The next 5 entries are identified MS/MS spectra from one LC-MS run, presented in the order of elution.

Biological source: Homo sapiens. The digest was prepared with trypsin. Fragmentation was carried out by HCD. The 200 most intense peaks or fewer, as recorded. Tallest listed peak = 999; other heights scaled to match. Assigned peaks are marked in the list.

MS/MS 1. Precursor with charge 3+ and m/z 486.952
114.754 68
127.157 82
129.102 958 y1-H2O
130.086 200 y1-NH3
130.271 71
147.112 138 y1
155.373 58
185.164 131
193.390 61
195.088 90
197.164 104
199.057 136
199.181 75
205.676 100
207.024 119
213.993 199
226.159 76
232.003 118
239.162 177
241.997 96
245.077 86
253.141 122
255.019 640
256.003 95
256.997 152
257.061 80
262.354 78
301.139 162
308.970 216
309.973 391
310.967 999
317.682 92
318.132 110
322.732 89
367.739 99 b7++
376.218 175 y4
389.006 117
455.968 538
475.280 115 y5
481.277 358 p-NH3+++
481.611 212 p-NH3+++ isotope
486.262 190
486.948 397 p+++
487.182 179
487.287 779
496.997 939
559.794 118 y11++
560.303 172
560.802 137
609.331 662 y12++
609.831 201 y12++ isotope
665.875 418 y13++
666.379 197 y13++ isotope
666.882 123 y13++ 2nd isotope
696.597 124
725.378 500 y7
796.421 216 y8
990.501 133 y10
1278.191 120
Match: KLVKGHAYSVTGAK (near certain)
Intensity explained: 38%; Bond coverage: 9 of 13; From protein: Calpain-1 catalytic subunit (CAPN1, P07384); Species: Homo sapiens; Neutral mass: 1457.834 Da; Residues the ladder does not order: G5-H6, Y8-S9, T11-A13

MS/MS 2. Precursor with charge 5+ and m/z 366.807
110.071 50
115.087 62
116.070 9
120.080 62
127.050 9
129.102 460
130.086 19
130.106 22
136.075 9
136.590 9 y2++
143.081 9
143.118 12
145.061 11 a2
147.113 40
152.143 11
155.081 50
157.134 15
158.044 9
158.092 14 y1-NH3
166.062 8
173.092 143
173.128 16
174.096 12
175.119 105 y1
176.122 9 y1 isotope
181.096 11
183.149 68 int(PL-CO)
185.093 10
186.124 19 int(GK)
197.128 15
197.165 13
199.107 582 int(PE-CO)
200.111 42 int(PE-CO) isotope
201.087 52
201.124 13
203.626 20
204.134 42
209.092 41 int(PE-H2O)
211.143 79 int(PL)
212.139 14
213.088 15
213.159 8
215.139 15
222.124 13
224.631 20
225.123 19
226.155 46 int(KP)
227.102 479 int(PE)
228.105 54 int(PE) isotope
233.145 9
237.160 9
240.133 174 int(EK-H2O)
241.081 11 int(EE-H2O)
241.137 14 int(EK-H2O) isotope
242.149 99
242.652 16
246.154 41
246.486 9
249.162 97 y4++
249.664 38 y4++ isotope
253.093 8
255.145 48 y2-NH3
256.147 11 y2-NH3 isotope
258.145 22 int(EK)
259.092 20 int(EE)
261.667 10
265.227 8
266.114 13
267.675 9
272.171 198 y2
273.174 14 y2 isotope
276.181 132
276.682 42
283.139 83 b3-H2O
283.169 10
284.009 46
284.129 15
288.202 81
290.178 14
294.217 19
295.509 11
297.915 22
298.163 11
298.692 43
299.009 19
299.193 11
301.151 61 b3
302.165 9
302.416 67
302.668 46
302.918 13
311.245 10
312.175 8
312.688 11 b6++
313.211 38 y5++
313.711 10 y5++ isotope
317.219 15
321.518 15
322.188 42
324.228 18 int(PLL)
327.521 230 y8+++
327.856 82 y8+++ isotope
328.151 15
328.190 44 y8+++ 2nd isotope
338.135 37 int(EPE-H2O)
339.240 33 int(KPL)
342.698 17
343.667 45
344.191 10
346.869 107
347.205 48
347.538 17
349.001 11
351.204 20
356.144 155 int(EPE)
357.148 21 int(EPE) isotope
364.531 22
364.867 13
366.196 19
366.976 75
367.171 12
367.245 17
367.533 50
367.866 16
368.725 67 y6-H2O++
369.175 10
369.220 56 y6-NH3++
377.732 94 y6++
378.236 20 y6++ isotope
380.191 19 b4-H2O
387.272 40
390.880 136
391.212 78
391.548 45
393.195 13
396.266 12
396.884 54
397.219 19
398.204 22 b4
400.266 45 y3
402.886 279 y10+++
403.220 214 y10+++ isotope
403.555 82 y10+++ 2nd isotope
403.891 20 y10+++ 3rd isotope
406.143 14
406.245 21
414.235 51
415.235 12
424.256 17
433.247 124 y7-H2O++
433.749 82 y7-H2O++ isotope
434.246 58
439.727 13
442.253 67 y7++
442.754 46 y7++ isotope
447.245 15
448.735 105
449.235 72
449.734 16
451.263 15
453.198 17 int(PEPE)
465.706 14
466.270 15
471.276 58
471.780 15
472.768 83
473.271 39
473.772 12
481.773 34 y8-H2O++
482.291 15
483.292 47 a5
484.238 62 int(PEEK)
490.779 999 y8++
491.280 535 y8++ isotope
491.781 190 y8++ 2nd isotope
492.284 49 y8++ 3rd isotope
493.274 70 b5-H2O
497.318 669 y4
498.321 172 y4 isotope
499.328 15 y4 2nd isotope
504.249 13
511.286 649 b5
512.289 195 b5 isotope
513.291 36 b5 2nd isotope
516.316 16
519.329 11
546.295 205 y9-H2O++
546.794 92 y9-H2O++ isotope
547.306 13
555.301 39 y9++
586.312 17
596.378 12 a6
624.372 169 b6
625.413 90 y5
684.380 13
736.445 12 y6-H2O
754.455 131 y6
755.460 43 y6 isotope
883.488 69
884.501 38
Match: DGKPLLPEPEEKPKPR (near certain)
Intensity explained: 69%; Bond coverage: 13 of 15; From protein: Calpastatin (CAST, P20810); Species: Homo sapiens; Neutral mass: 1828.999 Da; Residues the ladder does not order: D1-K3

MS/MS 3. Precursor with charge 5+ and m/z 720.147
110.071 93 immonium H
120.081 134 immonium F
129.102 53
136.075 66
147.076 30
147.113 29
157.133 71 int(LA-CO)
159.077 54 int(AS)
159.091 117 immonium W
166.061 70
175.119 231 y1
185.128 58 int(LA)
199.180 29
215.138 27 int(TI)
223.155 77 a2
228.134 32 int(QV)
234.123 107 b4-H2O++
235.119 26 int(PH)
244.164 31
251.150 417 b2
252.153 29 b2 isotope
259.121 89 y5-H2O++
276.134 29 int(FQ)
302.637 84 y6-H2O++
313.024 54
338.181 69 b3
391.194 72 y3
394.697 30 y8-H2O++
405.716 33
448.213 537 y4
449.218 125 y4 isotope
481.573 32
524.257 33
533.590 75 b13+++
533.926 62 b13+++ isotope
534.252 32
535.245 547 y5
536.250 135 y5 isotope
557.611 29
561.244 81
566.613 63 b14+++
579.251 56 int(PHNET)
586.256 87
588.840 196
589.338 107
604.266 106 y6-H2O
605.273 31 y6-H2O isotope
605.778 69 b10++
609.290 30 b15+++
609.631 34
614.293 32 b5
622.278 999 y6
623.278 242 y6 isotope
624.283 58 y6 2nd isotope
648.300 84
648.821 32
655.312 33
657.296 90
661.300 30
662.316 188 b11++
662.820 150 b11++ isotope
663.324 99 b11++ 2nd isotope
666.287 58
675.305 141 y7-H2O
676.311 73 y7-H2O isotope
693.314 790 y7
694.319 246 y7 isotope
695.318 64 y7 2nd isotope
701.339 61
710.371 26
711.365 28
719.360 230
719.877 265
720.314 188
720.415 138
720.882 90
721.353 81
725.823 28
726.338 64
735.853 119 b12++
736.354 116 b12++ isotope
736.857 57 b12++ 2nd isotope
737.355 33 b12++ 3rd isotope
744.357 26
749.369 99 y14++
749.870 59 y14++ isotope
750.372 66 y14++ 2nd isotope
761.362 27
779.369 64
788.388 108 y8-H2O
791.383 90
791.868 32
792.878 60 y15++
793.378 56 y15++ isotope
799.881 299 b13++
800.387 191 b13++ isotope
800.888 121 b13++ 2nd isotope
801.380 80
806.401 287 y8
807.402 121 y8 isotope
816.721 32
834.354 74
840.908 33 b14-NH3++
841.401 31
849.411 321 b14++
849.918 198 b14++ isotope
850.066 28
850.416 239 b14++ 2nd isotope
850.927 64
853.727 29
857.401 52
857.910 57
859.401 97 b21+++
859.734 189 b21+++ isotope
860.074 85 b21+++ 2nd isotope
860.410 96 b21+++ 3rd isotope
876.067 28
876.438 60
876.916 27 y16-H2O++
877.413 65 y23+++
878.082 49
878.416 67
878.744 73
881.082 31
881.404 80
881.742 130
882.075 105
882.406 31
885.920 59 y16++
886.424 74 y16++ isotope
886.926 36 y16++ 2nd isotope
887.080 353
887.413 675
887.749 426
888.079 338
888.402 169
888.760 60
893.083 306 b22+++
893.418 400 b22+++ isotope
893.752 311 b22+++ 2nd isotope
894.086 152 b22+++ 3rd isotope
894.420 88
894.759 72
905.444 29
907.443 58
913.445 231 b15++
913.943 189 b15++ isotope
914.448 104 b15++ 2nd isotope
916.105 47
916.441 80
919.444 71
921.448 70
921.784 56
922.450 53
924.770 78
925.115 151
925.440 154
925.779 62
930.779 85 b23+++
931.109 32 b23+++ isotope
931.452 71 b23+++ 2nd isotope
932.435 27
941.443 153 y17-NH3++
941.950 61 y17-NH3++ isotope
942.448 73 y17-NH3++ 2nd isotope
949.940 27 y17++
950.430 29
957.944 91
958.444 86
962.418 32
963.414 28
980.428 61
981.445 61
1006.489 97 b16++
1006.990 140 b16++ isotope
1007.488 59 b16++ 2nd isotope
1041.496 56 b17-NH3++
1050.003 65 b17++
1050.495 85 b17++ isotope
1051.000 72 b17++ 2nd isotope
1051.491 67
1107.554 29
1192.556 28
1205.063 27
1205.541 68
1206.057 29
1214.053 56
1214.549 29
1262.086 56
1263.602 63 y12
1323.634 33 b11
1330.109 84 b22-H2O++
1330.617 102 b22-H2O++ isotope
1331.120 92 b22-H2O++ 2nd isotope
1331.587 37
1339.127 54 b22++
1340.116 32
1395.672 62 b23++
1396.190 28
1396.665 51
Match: LHSFESHKDEIFQVQWSPHNETILASSGTDR with an M+1 precursor (very likely)
Intensity explained: 63%; Bond coverage: 22 of 30; From protein: Histone-binding protein RBBP4 (RBBP4, Q09028); Species: Homo sapiens; Neutral mass: 3595.699 Da (M+1 peak); Residues the ladder does not order: L1-H2, F4-E5, S6-K8, D9-E10, P18-H19, N20-E21, T29-D30

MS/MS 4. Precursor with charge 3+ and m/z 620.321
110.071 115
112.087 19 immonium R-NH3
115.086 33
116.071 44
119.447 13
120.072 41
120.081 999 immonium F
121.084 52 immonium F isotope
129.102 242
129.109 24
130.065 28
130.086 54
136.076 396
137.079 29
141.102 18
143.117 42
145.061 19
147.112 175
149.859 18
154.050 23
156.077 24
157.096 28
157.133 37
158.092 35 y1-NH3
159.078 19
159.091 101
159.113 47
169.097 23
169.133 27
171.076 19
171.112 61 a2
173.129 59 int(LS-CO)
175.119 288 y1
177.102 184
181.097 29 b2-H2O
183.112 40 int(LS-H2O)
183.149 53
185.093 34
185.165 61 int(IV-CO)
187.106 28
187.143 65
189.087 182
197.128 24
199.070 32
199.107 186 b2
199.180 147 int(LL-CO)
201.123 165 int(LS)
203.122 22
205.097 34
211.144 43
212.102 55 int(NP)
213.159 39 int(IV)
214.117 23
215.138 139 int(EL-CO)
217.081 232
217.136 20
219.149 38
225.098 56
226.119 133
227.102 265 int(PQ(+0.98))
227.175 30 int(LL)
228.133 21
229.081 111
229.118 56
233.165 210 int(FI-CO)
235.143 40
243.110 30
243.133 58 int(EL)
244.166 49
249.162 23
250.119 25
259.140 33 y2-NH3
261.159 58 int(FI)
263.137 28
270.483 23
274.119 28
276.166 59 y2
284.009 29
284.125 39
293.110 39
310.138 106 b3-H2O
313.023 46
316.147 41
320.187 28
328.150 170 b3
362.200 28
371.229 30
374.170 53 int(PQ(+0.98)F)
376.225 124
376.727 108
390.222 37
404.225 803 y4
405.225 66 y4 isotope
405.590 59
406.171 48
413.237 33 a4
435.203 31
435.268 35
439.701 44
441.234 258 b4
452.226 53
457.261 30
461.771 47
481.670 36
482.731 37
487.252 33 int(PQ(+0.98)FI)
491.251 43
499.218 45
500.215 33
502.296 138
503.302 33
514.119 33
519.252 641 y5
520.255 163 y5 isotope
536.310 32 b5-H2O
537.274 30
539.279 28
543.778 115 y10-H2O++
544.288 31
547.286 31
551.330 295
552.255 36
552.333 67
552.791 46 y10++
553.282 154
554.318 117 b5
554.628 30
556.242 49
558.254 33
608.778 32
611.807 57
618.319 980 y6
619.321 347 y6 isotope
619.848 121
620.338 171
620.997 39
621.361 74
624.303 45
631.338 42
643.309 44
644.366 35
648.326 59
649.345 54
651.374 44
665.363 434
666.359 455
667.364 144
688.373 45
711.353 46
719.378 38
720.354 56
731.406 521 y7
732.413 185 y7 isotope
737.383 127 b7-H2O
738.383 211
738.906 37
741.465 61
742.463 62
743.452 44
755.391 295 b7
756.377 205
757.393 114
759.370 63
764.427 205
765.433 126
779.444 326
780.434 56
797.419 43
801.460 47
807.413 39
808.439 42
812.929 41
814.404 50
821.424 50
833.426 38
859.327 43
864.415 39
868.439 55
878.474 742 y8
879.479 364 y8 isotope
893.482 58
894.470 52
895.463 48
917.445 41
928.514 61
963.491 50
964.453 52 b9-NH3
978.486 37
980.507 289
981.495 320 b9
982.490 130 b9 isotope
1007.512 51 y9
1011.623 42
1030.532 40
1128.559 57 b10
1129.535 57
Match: PTELLSNPQ(+0.98)FIVDGATR (near certain)
Intensity explained: 49%; Bond coverage: 13 of 16; From protein: Calpain-1 catalytic subunit (CAPN1, P07384); Species: Homo sapiens; Neutral mass: 1857.941 Da; Residues the ladder does not order: P1-T2, S6-N7, G14-A15

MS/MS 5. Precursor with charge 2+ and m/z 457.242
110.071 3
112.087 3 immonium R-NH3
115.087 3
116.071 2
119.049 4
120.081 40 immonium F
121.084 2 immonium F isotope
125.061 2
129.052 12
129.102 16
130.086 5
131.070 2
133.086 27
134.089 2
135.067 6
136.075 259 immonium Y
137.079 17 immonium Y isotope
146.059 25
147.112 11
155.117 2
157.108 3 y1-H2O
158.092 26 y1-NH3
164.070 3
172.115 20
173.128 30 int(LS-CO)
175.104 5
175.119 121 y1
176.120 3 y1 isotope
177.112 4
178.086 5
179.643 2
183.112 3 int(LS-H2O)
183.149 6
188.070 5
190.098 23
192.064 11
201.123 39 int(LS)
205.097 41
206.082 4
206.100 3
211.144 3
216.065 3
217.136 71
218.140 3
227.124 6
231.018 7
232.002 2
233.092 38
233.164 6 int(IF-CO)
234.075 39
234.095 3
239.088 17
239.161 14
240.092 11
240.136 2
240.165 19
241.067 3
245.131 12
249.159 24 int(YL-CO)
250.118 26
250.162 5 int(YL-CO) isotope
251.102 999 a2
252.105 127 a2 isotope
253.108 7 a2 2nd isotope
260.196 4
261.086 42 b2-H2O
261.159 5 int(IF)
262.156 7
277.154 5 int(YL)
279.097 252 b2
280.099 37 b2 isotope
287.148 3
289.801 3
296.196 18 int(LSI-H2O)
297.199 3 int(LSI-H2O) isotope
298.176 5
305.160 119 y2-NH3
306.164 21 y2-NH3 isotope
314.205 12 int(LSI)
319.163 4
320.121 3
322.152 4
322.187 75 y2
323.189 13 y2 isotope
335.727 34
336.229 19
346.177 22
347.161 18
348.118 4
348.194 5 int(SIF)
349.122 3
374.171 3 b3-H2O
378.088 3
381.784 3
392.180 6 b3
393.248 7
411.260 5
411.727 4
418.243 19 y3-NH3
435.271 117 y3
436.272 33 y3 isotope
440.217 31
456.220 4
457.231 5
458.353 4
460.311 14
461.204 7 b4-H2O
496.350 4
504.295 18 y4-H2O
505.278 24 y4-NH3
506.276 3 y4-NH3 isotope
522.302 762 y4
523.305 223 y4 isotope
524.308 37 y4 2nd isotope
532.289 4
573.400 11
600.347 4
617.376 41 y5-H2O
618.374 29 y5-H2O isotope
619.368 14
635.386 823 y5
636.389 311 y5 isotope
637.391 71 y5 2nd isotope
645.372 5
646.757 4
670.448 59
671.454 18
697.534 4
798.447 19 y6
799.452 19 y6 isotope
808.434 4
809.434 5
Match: N(+0.98)YLSIFR (near certain)
Intensity explained: 85%; Bond coverage: 6 of 6; From protein: Calpain-1 catalytic subunit (CAPN1, P07384); Species: Homo sapiens; Neutral mass: 912.469 Da; Residues the ladder does not order: none